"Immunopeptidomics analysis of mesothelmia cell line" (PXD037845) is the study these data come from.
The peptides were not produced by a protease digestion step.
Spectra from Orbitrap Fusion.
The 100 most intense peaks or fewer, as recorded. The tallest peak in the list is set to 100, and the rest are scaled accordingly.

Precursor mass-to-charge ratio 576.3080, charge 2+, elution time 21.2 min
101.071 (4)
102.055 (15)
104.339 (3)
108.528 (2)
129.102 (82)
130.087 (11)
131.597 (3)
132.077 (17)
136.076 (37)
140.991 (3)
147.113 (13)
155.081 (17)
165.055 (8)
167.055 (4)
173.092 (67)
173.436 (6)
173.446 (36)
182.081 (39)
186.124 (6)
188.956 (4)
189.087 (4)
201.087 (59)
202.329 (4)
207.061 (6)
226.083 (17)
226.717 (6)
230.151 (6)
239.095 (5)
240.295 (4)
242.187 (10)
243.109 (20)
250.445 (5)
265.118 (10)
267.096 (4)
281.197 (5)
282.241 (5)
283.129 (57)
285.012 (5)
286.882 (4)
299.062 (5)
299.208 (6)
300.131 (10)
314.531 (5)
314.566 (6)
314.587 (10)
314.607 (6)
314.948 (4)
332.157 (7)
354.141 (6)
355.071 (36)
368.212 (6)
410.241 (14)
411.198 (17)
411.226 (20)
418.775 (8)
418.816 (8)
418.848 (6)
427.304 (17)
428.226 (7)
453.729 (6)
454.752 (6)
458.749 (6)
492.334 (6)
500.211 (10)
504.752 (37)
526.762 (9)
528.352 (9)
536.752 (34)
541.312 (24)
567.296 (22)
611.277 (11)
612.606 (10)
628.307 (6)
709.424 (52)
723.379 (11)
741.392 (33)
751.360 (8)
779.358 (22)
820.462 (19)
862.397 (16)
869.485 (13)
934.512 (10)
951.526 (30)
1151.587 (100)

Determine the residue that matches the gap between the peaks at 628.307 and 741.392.
Spacing 113.085 -> leucine or isoleucine (L/I), residue mass 113.084.

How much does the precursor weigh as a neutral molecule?
1150.601 Da [(m/z − 1.00728) × 2].

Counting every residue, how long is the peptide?
10 residues.

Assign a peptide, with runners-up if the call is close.
AENQGKIKTY (confidence 99%)

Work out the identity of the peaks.
173.092: a2
201.087: b2
283.129: y2
709.424: y6
182.081: y1
136.076: immonium Y
741.392: b7
951.526: y8
567.296: precursor-18^2+
411.226: y3
820.462: y7-17
427.304: internal GKIK
102.055: immonium E
410.241: y7-18^2+
869.485: b8
723.379: b7-18
611.277: b6-17
265.118: y2-18
300.131: internal NQG
500.211: b5
428.226: internal NQGK
628.307: b6
299.208: internal GKI
101.071: immonium Q

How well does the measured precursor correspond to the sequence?
Computed m/z 576.3064, giving +2.8 ppm error.

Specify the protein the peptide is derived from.
Armadillo repeat-containing X-linked protein 1 (ARMCX1, Q9P291), residues 278 to 287.

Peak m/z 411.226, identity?
The signal at m/z 411.226 is annotated y3: the last 3 residues (KTY), charge 1+.

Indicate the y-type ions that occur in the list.
y1, y2, y3, y6 and y8.